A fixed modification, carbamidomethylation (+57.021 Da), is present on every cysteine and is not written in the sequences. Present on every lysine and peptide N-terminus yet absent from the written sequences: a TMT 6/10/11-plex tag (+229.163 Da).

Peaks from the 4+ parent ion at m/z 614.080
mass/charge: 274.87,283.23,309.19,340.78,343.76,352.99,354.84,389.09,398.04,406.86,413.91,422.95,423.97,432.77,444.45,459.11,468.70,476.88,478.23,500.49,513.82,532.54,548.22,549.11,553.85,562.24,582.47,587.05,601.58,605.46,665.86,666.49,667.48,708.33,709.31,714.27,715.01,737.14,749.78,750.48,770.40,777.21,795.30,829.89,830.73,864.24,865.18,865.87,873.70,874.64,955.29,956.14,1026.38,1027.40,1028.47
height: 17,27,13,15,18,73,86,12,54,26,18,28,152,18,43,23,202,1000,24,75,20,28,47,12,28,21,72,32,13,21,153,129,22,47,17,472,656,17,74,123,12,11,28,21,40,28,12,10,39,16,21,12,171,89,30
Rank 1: SCACSCAPPAVHRPILAK 99%
Modifications: only the fixed ones; Share of listed intensity explained: 50%; Backbone bonds with an ion: 6 of 17; Taxon: Paratrimastix pyriformis
Annotated peaks:
b4^2+	354.84
b2-H2O	459.11
y11^3+	476.88
b3	548.22
b3 M+1	549.11
y10^2+	665.86
b4	708.33
b4 M+1	709.31
y11^2+	714.27
b5	795.30
y13^2+	829.89
y14^2+	873.70
b6	955.29
b6 M+1	956.14
b7	1026.38
b7 M+1	1027.40

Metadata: The sample material stems from Paratrimastix pyriformis. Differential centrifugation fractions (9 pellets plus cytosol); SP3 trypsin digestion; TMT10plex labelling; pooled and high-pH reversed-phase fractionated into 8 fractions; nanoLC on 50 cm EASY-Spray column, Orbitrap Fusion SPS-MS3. The sample: material: cells; tmt channels: differential centrifugation subcellular fractions (LOPIT). Proteolysis was carried out with trypsin. The measurements used Orbitrap Fusion as the mass spectrometer and CID for fragmentation. Expect fragment mass errors of up to 0.5 m/z.